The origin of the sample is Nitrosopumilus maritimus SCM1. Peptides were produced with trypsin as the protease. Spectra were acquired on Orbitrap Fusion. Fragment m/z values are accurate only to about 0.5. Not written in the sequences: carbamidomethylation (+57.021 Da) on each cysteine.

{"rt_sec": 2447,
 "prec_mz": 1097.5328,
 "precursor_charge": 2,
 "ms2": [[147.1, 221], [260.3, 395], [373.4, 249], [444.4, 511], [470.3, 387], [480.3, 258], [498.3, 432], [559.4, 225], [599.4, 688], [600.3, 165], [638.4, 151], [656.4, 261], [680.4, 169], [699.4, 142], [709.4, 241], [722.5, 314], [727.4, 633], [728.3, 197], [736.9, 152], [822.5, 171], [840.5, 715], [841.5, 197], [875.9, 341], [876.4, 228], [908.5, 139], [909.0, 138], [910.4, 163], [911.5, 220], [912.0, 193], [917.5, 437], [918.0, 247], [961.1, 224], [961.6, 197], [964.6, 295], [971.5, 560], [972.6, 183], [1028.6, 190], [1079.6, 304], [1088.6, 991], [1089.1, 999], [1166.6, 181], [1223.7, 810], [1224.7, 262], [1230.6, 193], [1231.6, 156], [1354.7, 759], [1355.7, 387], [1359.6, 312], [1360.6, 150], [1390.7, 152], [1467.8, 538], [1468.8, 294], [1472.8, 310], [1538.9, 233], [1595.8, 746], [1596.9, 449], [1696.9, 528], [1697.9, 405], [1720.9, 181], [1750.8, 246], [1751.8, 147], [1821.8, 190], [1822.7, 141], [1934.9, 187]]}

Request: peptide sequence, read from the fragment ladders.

From precursor m/z 1097.5328 and charge 2+, the neutral mass comes to 2193.051 Da.

The y ions, taken from the C-terminus, build up from water plus a proton (19.018):
y1 147.1: +128.1 = K/Q
y2 260.3: +113.2 = L/I
y3 373.4: +113.1 = L/I
y4 444.4: +71.0 = A
y5 559.4: +115.0 = D
y6 722.5: +163.1 = Y
y8 964.6: +242.1 = perhaps E + L/I, or K/Q + N (order unknown)
y9 1079.6: +115.0 = D
y10 1166.6: +87.0 = S
y11 1223.7: +57.1 = G
y12 1354.7: +131.0 = M
y13 1467.8: +113.1 = L/I
y14 1538.9: +71.1 = A
y15 1595.8: +56.9 = G
y16 1696.9: +101.1 = T
The last y ion falls 497.2 short of MH+, which corresponds to a gap that this step does not resolve

b-ion ladder, read starting at the N-terminus, from a single proton (1.007):
b(n) 498.3: +497.3 = a gap that this step does not resolve
b(n) 599.4: +101.1 = T
b(n) 656.4: +57.0 = G
b(n) 727.4: +71.0 = A
b(n) 840.5: +113.1 = L/I
b(n) 971.5: +131.0 = M
b(n) 1028.6: +57.1 = G
b(n) 1230.6: +202.0 = perhaps A + M, or D + S, or T + T (order unknown)
b(n) 1359.6: +129.0 = E
b(n) 1472.8: +113.2 = L/I
b(n) 1750.8: +278.0 = perhaps D + Y, or F + M, or M + M(+15.99) (order unknown)
b(n) 1821.8: +71.0 = A
b(n) 1934.9: +113.1 = L/I
From the final b ion to the full peptide (MH+, water subtracted): 241.1 = perhaps K/Q + L/I (order unknown)

Result: [gap 497.3]TGALMGSDELYDALL(K/Q), incomplete where a mass is shown. Read L as L or I.

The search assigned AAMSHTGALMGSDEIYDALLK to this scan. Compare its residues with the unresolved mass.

497.3: AAMSH, 497.206 by calculation
The peptide's calculated mass is 2193.045 Da.

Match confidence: 0.99
What each peak is: {"147.1": "y1", "260.3": "y2", "373.4": "y3", "444.4": "y4", "559.4": "y5", "722.5": "y6", "964.6": "y8", "1079.6": "y9", "1166.6": "y10", "1223.7": "y11", "1354.7": "y12", "1467.8": "y13", "1538.9": "y14", "1595.8": "y15", "1696.9": "y16", "917.5": "y17++", "961.1": "y18++", "498.3": "b5", "599.4": "b6", "656.4": "b7", "727.4": "b8", "840.5": "b9", "971.5": "b10", "1028.6": "b11", "1230.6": "b13", "1359.6": "b14", "680.4": "b14++", "1472.8": "b15", "736.9": "b15++", "1750.8": "b17", "875.9": "b17++", "1821.8": "b18", "911.5": "b18++", "1934.9": "b19", "908.5": "y17-H2O++", "480.3": "b5-H2O", "638.4": "b7-H2O", "709.4": "b8-H2O", "822.5": "b9-H2O", "470.3": "a5", "699.4": "a8", "1088.6": "precursor-H2O++", "600.3": "b6 isotope", "728.3": "b8 isotope", "841.5": "b9 isotope", "972.6": "b10 isotope", "1224.7": "y11 isotope", "1231.6": "b13 isotope", "1355.7": "y12 isotope", "1360.6": "b14 isotope", "1468.8": "y13 isotope", "1596.9": "y15 isotope", "1697.9": "y16 isotope", "1751.8": "b17 isotope", "1822.7": "b18 isotope"}